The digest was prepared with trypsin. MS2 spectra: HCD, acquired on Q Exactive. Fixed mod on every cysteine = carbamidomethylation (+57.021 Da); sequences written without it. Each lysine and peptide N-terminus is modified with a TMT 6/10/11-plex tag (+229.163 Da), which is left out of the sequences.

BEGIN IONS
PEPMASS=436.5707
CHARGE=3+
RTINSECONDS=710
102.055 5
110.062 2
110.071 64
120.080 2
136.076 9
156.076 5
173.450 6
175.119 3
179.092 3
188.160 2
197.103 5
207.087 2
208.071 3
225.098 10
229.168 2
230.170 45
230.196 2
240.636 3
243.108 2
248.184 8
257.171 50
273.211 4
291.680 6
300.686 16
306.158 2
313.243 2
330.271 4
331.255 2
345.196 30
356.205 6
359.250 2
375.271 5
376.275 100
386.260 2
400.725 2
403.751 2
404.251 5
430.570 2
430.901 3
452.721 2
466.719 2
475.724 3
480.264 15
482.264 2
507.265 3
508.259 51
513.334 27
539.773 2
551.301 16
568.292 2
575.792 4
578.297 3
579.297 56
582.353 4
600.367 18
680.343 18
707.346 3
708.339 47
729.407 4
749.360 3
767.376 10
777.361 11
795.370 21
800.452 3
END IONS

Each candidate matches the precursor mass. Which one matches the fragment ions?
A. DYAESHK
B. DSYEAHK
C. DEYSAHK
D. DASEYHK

Chosen: A (DYAESHK). Ion matches (b and y): 14 for A, 7 for B, 7 for C and 7 for D.

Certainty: 0.99
Ion assignments: 376.275 = y_1 | 513.334 = y_2 | 257.171 = y_2(2+) | 600.367 = y_3 | 300.686 = y_3(2+) | 729.407 = y_4 | 800.452 = y_5 | 400.725 = y_5(2+) | 345.196 = b_1 | 508.259 = b_2 | 579.297 = b_3 | 708.339 = b_4 | 795.370 = b_5 | 466.719 = b_6(2+) | 359.250 = y_1-NH3 | 582.353 = y_3-H2O | 291.680 = y_3-H2O(2+) | 356.205 = y_4-H2O(2+) | 777.361 = b_5-H2O | 480.264 = a_2 | 551.301 = a_3 | 680.343 = a_4 | 767.376 = a_5 | 430.570 = p-H2O(3+) | 197.103 = int(SH-CO) | 207.087 = int(SH-H2O) | 225.098 = int(SH) | 102.055 = Imm-E | 110.071 = Imm-H | 136.076 = Imm-Y | 230.170 = intact tag | 430.901 = p-H2O(3+) 13C